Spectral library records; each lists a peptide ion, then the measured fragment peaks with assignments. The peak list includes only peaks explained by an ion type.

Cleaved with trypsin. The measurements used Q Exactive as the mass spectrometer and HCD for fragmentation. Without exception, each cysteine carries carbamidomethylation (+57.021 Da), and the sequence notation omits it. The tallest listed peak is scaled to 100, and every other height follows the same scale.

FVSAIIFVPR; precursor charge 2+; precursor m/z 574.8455
86.096  89 "Imm-L/I",
112.086  3 "Imm-R-NH3",
120.081  100 "Imm-F",
169.097  8 "internal VS-H2O",
175.119  16 "y1",
187.109  3 "internal VS",
199.180  9 "internal II-CO",
219.149  56 "a2",
227.176  4 "internal II",
247.143  18 "b2",
255.145  13 "y2-NH3",
272.168  10 "y2",
316.168  6 "b3-H2O",
334.176  4 "b3",
371.238  7 "y3",
387.202  9 "b4-H2O",
518.308  15 "y4",
631.395  17 "y5",
744.474  9 "y6",
902.543  21 "y8"
Est. probability: 99%

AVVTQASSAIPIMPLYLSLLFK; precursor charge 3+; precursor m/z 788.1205
171.113  53 "b2",
270.182  19 "b3",
294.182  34 "y2",
296.198  17 "internal LSL-H2O",
311.172  23 "internal VTQ-H2O",
314.208  19 "internal LSL",
329.183  20 "internal VTQ",
342.186  23 "internal PIM",
374.210  43 "internal PLY",
407.267  20 "y3",
487.293  23 "internal PLYL",
520.353  16 "y4",
547.338  19 "y9²⁺",
570.326  23 "b6",
607.384  29 "y5",
669.403  31 "y11²⁺",
687.405  22 "internal PLYLSL",
720.464  33 "y6",
726.380  18 "b8-H2O",
797.421  41 "b9-H2O",
815.429  21 "b9",
883.535  45 "y7",
928.512  19 "b10",
996.612  21 "y8",
1093.666  100 "y9",
1224.708  17 "y10",
1434.840  19 "y12"
Est. probability: 99%

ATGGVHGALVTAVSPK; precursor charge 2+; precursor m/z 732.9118
110.071  49 "Imm-H",
129.102  33 "y1-H2O",
130.086  11 "y1-NH3",
145.096  6 "a2",
147.112  33 "y1",
173.091  8 "b2",
216.097  100 "internal TGG",
226.153  23 "y2-H2O",
227.136  7 "y2-NH3",
244.164  98 "y2",
287.133  11 "b4",
331.196  41 "y3",
473.755  6 "b11-H2O²⁺",
523.261  12 "b6",
540.313  28 "y11²⁺",
580.283  9 "b7",
602.344  7 "y6",
646.865  6 "y14²⁺",
651.318  11 "b8",
764.396  14 "b9",
814.492  7 "y8",
863.463  14 "b10",
942.565  29 "y10",
946.498  9 "b11-H2O",
1017.539  10 "b12-H2O",
1035.551  11 "b12",
1079.619  11 "y11",
1134.620  7 "b13"
Est. probability: 99%